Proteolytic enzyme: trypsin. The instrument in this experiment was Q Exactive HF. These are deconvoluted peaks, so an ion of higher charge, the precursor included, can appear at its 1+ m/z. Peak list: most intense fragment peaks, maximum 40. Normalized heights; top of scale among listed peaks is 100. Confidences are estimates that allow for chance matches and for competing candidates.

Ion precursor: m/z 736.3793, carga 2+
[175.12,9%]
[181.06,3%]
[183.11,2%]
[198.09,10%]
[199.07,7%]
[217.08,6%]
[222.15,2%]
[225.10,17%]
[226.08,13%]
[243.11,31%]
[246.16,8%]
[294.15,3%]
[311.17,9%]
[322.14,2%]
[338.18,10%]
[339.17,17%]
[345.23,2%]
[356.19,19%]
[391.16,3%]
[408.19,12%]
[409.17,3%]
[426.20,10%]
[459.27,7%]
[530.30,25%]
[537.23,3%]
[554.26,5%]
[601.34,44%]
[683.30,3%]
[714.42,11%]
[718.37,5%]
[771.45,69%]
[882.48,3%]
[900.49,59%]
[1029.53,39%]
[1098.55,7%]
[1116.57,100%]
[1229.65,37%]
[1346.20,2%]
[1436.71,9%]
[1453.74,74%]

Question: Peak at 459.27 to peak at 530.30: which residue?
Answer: The observed gap, 71.03, agrees with the residue mass of alanine (A), 71.04.

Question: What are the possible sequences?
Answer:
1. QNLSEEGLAANVAR	secure, 99%

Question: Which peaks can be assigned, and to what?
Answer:
y(1)	175.12
y(2)	246.16
y(3)	345.23
y(4)	459.27
y(5)	530.30
y(6)	601.34
y(7)	714.42
y(8)	771.45
y(9)	900.49
y(10)	1029.53
y(11)	1116.57
y(12)	1229.65
b(2)	243.11
b(3)	356.19
y(9)-H2O	882.48
y(11)-H2O	1098.55
b(2)-H2O	225.10
b(2)-NH3	226.08
b(3)-H2O	338.18
b(3)-NH3	339.17
b(4)-NH3	426.20
b(5)-H2O	554.26
b(6)-H2O	683.30
int(SE-H2O)	199.07
int(SE)	217.08

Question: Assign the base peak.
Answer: You are looking at y(11) at m/z 1116.57, which corresponds to the last 11 residues (SEEGLAANVAR), charge 1+.

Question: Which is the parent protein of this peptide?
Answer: 60S ribosomal protein L13 (BJF96_g9689, A0A2J8E699), residues 102 to 115.

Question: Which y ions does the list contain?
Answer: y1, y2, y3, y4, y5, y6, y7, y8, y9, y10, y11 and y12.

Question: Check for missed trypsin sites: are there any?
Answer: Zero.